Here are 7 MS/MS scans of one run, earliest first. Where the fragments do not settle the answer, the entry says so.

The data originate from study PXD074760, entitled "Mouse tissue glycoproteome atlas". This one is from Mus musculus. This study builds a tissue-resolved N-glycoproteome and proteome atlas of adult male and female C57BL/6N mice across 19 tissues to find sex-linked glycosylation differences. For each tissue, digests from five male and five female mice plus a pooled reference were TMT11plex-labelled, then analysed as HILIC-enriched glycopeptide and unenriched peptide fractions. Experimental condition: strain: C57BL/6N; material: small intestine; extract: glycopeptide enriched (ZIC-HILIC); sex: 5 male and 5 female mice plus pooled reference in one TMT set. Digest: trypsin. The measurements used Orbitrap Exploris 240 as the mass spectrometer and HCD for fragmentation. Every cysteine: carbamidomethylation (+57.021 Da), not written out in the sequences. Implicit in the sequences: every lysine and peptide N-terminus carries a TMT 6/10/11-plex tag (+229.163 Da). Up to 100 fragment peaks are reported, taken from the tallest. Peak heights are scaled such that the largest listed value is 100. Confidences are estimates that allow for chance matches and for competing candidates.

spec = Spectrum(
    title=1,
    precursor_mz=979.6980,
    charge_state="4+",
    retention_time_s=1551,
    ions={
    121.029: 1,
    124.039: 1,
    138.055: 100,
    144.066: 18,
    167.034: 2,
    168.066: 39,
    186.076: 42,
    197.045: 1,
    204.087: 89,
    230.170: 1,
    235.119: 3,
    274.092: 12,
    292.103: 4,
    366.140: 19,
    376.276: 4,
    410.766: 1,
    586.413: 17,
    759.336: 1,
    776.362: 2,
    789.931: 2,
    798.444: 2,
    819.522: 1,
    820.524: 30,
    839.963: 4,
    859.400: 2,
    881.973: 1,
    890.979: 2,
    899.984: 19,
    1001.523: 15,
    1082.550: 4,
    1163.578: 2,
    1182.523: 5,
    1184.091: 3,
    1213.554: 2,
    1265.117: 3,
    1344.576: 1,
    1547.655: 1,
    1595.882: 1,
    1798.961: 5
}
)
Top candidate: ENSTDPHPIK plus an N-glycan near 2320 Da; its composition is open (confidence 0.90)
Observed mass: 3914.763 Da
Fragment ions:
138.055	HexNAc fragment oxonium
144.066	HexNAc fragment oxonium
168.066	HexNAc-2H2O oxonium
186.076	HexNAc-H2O oxonium
204.087	HexNAc oxonium
230.170	tag ion
235.119	int(PH)
274.092	NeuAc-H2O oxonium
292.103	NeuAc oxonium
366.140	HexHexNAc oxonium
376.276	y_1
410.766	y_5(2+)
586.413	y_3
759.336	b_5-NH3
776.362	b_5
798.444	Y0(2+)
820.524	y_5
899.984	Y1(2+)
1001.523	Y2(2+)
1082.550	Y3(2+)
1163.578	Y4(2+)
1595.882	Y0
1798.961	Y1

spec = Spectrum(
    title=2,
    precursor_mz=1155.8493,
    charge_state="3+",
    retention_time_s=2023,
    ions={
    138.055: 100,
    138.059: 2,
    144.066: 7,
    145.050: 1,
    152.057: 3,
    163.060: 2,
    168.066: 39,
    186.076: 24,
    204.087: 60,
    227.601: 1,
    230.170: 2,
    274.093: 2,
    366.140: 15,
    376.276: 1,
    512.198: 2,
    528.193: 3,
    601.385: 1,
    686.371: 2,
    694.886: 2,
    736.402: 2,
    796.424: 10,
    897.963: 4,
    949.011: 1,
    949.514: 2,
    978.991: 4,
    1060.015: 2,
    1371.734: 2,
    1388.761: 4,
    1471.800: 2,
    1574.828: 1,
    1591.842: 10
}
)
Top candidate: no reliable match
Observed mass: 3464.526 Da

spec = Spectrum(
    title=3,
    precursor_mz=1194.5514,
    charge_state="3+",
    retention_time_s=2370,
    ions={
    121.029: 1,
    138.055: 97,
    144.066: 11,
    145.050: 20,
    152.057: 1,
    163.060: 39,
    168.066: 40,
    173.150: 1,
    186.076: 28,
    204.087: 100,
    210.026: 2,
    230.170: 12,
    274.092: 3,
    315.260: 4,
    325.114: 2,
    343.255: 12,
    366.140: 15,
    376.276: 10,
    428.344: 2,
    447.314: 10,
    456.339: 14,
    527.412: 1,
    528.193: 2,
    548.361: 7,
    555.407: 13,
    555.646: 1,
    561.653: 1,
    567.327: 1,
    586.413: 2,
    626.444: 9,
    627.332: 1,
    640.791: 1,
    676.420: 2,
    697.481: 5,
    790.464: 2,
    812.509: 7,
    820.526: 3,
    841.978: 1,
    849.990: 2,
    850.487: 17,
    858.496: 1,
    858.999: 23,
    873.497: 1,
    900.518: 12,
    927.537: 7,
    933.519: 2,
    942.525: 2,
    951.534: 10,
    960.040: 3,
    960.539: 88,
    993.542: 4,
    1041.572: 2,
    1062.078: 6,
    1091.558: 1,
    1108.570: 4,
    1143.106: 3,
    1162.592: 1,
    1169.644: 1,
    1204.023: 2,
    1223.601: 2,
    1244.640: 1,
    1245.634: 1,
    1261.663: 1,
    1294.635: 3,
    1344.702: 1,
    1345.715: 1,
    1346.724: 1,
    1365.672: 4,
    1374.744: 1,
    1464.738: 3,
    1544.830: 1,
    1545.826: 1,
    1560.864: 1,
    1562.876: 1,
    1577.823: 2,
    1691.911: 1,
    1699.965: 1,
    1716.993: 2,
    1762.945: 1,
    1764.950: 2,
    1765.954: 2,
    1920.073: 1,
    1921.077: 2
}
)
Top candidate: LIVAADDN[Glycan:HexNAc2Hex9]QTAK (confidence 0.90)
Source protein: Sucrase-isomaltase, intestinal (Sis, F8VQM5)
Organism: Mus musculus
Observed mass: 3580.632 Da
Fragment ions:
138.055	HexNAc fragment oxonium
144.066	HexNAc fragment oxonium
168.066	HexNAc-2H2O oxonium
186.076	HexNAc-H2O oxonium
204.087	HexNAc oxonium
230.170	tag ion
315.260	a_1
343.255	b_1
366.140	HexHexNAc oxonium
376.276	y_1
428.344	a_2
447.314	y_2
456.339	b_2
527.412	a_3
528.193	Hex2HexNAc oxonium
548.361	y_3
555.407	b_3
626.444	b_4
676.420	y_4
697.481	b_5
790.464	y_5
812.509	b_6
858.999	Y0(2+)
927.537	b_7
960.539	Y1(2+)
1041.572	b_8
1062.078	Y2(2+)
1091.558	y_8
1143.106	Y3(2+)
1162.592	y_9
1169.644	b_9
1244.640	y_10-NH3
1245.634	y_10-NH3 13C
1261.663	y_10
1374.744	y_11
1716.993	Y0
1920.073	Y1
1921.077	Y1 13C

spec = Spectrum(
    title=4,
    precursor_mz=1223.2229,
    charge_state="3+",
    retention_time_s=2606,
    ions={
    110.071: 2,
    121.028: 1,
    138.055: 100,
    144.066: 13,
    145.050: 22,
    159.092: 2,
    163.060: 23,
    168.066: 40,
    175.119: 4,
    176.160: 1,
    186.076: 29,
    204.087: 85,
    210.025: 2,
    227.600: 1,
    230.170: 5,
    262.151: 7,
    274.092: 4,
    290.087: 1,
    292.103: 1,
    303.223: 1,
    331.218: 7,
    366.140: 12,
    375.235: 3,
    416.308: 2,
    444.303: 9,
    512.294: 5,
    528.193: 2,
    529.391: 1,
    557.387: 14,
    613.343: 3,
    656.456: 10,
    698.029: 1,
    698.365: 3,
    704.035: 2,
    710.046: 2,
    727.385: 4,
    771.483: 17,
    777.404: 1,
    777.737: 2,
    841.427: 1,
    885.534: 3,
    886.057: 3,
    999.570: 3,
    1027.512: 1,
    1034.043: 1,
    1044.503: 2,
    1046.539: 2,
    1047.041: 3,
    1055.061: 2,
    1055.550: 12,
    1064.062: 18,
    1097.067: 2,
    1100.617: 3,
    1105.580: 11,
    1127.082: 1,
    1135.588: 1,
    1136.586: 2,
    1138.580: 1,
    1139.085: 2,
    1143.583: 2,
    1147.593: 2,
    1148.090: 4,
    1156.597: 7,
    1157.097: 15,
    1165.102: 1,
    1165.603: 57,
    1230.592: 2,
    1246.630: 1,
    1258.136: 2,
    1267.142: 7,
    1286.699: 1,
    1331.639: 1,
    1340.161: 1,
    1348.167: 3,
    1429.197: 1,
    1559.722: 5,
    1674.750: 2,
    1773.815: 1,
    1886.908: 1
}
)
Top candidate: TILVDNNTWNNTHISR carrying about 1541 Da of N-glycan of unsettled composition (confidence 0.90)
Observed mass: 3666.647 Da
Fragment ions:
110.071	H immonium
138.055	HexNAc fragment oxonium
144.066	HexNAc fragment oxonium
159.092	W immonium
168.066	HexNAc-2H2O oxonium
175.119	y_1
186.076	HexNAc-H2O oxonium
204.087	HexNAc oxonium
230.170	tag ion
262.151	y_2
303.223	a_1
331.218	b_1
366.140	HexHexNAc oxonium
375.235	y_3
416.308	a_2
444.303	b_2
512.294	y_4
528.193	Hex2HexNAc oxonium
529.391	a_3
557.387	b_3
613.343	y_5
656.456	b_4
727.385	y_6
771.483	b_5
777.404	Y1(3+)
777.737	Y1(3+) 13C
841.427	y_7
885.534	b_6
999.570	b_7
1027.512	y_8
1064.062	Y0(2+)
1100.617	b_8
1165.603	Y1(2+)
1267.142	Y2(2+)
1286.699	b_9
1348.167	Y3(2+)
1429.197	Y4(2+)

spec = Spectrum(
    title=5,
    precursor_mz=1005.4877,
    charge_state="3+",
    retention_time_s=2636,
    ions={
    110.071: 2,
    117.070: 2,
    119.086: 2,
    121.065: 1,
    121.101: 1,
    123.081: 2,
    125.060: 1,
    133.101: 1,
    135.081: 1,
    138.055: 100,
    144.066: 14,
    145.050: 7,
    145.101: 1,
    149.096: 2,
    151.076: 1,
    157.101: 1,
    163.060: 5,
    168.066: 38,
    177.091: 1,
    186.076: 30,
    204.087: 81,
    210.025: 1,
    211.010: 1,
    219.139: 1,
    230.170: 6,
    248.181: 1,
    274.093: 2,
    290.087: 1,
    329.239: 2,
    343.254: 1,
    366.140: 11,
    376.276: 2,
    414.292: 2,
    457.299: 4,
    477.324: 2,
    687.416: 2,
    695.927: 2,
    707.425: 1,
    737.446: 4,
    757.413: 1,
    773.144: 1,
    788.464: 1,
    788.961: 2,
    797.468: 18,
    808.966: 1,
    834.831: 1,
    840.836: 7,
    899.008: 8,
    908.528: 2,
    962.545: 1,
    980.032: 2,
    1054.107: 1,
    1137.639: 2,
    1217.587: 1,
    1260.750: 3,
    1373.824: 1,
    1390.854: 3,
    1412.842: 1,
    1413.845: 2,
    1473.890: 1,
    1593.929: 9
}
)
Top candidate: VQPFN[Glycan:HexNAc4Hex5]VTK via the M+1 peak (confidence 0.90)
Source protein: Lysosome-associated membrane glycoprotein 2 (Lamp2, P17047)
Organism: Mus musculus
Observed mass: 3013.441 Da (M+1 peak)
Fragment ions:
138.055	HexNAc fragment oxonium
144.066	HexNAc fragment oxonium
168.066	HexNAc-2H2O oxonium
186.076	HexNAc-H2O oxonium
204.087	HexNAc oxonium
230.170	tag ion
329.239	b_1
366.140	HexHexNAc oxonium
376.276	y_1
457.299	b_2
477.324	y_2
695.927	Y0(2+)
797.468	Y1(2+)
899.008	Y2(2+)
980.032	Y3(2+)
1390.854	Y0
1593.929	Y1

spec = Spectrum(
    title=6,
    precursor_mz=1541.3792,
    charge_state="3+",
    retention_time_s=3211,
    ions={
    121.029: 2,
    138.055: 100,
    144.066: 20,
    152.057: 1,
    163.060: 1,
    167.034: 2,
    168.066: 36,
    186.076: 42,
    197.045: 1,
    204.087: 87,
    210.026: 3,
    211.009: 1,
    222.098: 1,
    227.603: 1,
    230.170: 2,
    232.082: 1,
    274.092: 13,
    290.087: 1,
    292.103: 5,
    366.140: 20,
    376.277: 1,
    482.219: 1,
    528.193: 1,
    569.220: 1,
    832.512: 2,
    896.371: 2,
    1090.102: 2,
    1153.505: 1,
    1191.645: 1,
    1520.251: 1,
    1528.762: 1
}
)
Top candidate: no peptide assigned
Observed mass: 4621.116 Da

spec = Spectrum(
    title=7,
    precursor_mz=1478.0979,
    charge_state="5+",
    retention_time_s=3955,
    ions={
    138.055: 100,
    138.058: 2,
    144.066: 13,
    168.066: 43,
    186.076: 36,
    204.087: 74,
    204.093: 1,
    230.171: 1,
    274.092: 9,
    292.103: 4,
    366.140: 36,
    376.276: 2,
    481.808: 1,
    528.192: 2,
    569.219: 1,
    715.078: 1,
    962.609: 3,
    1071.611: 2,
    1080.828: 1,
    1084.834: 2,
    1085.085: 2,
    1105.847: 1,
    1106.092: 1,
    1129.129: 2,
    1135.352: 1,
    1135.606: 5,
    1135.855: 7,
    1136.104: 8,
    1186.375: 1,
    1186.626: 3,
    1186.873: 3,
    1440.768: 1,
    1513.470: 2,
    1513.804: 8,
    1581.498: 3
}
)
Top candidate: unassigned
Observed mass: 7385.453 Da